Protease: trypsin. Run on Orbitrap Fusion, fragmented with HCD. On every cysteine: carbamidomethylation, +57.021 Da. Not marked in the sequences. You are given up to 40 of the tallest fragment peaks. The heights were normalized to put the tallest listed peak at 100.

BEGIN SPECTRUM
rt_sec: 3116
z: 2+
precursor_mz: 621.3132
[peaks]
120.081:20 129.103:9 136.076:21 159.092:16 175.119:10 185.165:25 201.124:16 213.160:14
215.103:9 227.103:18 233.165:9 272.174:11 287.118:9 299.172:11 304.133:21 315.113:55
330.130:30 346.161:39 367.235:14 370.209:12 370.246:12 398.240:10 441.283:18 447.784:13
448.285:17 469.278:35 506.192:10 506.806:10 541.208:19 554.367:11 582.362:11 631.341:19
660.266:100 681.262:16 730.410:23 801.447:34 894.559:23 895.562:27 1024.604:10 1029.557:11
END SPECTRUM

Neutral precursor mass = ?
1240.612 Da, the result of (m/z minus 1.00728) times 2.

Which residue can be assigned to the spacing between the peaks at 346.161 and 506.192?
Spacing 160.031 -> cysteine (C) with carbamidomethylation, residue mass 160.031.

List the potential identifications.
GALGVAIPGCPET
Certainty: 0.99
Other possibilities: none found

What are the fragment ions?
660.266 = y6, 315.113 = int PGC, 346.161 = y3, 469.278 = b6, 541.208 = int PGCPE, 441.283 = a6, 370.246 = a5, 582.362 = b7, 299.172 = b4, 554.367 = a7, 398.240 = b5, 506.192 = y4

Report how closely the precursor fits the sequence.
Theoretical m/z = 621.3134, thus error = -0.3 ppm.

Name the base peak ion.
Peak m/z 660.266 -> y6: the last 6 residues (PGCPET), charge 1+.

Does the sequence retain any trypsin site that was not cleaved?
Zero missed sites.